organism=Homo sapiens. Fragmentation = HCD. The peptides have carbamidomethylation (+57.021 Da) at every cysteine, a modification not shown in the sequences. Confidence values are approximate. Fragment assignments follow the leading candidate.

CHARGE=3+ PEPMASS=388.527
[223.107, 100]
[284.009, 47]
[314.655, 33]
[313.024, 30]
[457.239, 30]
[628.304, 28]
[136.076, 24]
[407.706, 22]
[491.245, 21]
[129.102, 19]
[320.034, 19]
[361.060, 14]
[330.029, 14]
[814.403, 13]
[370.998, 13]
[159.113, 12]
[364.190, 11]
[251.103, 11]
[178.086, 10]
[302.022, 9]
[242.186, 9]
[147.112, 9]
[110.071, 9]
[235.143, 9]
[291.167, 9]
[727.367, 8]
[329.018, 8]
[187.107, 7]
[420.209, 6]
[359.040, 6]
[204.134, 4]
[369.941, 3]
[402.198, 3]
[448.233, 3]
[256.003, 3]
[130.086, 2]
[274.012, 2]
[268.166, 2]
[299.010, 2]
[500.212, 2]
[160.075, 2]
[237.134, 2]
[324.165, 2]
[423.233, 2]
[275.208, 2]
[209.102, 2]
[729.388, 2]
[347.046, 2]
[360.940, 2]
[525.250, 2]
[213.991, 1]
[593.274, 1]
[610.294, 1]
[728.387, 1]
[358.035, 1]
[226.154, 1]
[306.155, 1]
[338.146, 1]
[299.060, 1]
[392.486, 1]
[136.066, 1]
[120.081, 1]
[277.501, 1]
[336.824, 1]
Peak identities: 147.112 is y1 +K; 204.134 is y2 +G; 291.167 is y3 +S; 420.209 is y4 +E; 491.245 is y5 +A; 628.304 is y6 +H; 314.655 is y6²⁺; 727.367 is y7 +V; 364.190 is y7²⁺; 814.403 is y8 +S; 407.706 is y8²⁺; 457.239 is y9²⁺ +V; 251.103 is b2 +SY; 129.102 is y1-H2O; 130.086 is y1-NH3; 187.107 is y2-NH3; 402.198 is y4-H2O; 610.294 is y6-H2O; 448.233 is y9-H2O²⁺; 223.107 is a2; 209.102 is int. HA; 237.134 is int. VH; 306.155 is int. SVH-H2O; 324.165 is int. SVH; 338.146 is int. HAE; 423.233 is int. VSVH; 110.071 is immonium H; 136.076 is immonium Y
Match: SYVSVHAESGK
ID confidence: secure
Modifications: none
Chemical formula: C50H78N14O18
Monoisotopic mass: 1162.5619 Da
Share of listed intensity explained: 62%
Backbone bonds with an ion: 9 of 10
Measured neutral mass: 1162.559 Da
Order not shown by the fragments: S1-Y2